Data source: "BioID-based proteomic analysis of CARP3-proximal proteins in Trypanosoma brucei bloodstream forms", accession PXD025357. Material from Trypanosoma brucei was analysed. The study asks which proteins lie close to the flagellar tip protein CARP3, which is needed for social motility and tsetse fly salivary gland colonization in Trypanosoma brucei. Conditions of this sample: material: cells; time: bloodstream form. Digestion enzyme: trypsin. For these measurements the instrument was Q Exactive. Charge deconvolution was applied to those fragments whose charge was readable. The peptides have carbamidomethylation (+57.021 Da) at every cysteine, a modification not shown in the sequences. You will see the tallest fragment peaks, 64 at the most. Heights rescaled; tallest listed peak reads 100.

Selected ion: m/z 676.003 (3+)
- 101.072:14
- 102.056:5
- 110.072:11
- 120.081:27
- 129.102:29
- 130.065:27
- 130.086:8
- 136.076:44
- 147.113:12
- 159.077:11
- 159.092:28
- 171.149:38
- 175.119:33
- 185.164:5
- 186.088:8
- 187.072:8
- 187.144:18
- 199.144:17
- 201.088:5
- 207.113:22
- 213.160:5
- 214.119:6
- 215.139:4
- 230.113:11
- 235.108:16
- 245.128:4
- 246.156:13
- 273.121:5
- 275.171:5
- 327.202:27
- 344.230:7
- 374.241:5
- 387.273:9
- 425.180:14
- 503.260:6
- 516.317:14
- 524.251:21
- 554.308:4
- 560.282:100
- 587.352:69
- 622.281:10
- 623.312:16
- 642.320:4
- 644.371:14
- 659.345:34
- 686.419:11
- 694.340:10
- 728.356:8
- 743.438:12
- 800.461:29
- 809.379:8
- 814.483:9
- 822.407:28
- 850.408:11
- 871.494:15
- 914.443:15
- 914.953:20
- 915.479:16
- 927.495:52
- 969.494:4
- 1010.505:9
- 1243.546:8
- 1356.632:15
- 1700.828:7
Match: ASHEVVADDGSSANVAEVIR [secure]
Mods: none
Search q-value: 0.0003
Measured neutral mass: 2024.987 Da
Identified fragments: 587.352 = y5 | 175.119 = y1 | 800.461 = y7 | 524.251 = b5 | 623.312 = b6 | 871.494 = y8 | 516.317 = y4 | 425.180 = b4 | 110.072 = immonium H | 159.077 = b2 | 686.419 = y6 | 694.340 = b7 | 387.273 = y3 | 809.379 = b8 | 273.121 = internal SAN | 102.056 = immonium E